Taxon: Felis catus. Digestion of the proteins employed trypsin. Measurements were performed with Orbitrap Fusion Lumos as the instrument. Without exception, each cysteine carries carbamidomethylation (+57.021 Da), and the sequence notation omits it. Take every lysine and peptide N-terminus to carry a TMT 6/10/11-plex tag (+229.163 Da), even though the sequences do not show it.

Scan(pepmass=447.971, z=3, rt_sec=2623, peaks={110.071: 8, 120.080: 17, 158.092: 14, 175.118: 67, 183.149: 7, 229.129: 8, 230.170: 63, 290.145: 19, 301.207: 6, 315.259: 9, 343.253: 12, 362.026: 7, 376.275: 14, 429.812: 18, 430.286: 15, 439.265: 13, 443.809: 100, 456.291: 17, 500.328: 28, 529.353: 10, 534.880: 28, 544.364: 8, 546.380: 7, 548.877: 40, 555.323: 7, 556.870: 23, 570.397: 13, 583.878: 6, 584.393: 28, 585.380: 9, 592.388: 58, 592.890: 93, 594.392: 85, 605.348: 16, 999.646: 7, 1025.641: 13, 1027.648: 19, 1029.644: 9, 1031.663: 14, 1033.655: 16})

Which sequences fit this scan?
LSVKPLAR (confidence 0.99)

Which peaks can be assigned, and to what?
y1-NH3 158.09
y1 175.12
y2-NH3 229.13
whole tag 230.17
a1 315.26
b1 343.25
b2 430.29
y4-NH3 439.27
b4^2 443.81
y4 456.29
y7^2 500.33
b3 529.35
int(SVK) 544.36
b6^2 548.88
b7^2 584.39
y7 999.65

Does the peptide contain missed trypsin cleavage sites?
Count: 0.

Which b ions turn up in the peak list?
b1, b2, b3, b4, b6 and b7.

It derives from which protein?
Acetyl-CoA acetyltransferase, mitochondrial (ACAT1, A0ABI7XE45), residues 304 to 311.

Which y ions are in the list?
y1, y4 and y7.